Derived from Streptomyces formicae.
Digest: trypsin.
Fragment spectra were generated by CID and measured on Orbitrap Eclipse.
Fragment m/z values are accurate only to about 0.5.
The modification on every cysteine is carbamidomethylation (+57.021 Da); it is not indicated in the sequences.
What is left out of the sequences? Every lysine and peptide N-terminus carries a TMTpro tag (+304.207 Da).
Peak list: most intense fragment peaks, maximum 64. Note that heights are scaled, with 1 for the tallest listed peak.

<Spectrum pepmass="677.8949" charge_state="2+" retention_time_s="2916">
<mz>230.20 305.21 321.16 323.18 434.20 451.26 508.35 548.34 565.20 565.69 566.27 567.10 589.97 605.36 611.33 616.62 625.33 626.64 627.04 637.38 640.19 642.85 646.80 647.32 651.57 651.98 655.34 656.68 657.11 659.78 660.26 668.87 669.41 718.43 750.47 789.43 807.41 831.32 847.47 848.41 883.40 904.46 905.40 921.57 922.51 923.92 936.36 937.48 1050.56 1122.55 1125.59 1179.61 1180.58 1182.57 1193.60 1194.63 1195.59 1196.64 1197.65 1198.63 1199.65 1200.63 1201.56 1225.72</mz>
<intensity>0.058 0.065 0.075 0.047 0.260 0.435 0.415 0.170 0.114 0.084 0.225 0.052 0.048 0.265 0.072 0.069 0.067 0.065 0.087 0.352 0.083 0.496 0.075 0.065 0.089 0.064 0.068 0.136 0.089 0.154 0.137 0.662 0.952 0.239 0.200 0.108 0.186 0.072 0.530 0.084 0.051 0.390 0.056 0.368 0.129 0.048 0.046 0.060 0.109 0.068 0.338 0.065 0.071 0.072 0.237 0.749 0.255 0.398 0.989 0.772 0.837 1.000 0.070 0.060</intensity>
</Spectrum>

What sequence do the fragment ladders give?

Since the precursor at m/z 677.8949 has charge 2+, its neutral mass is 1353.775 Da.

Starting from water plus a proton (19.018), the y series reads from the C-terminus:
y1 451.26: +432.24 = K(+304.21)
y2 508.35: +57.09 = G
y3 637.38: +129.03 = E
y4 750.47: +113.09 = L/I
y5 807.41: +56.94 = G
y6 921.57: +114.16 = N
The whole peptide (MH+) lies 433.21 above the last y ion, matching E with the terminal +304.21

The b series is read from the N-terminus and starts from a proton (1.007):
b1 434.20: +433.19 = E with the terminal +304.21
b2 548.34: +114.14 = N
b3 605.36: +57.02 = G
b4 718.43: +113.07 = L/I
b5 847.47: +129.04 = E
b6 904.46: +56.99 = G
Delta mass, final b ion to full peptide (MH+ minus water): 432.31 = K(+304.21)

Assigned peptide ENGLEGK, theoretical mass 1353.775 Da. The mass differences alone cannot distinguish L from I.

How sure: 0.99
Peak labels: b1 = 434.20, y1 = 451.26, y2 = 508.35, b2 = 548.34, b3 = 605.36, y3 = 637.38, precursor-H2O 2+ = 668.87, b4 = 718.43, y4 = 750.47, y5-H2O = 789.43, y5 = 807.41, b5 = 847.47, b5 isotope = 848.41, b6 = 904.46, b6 isotope = 905.40, y6 = 921.57, y6 isotope = 922.51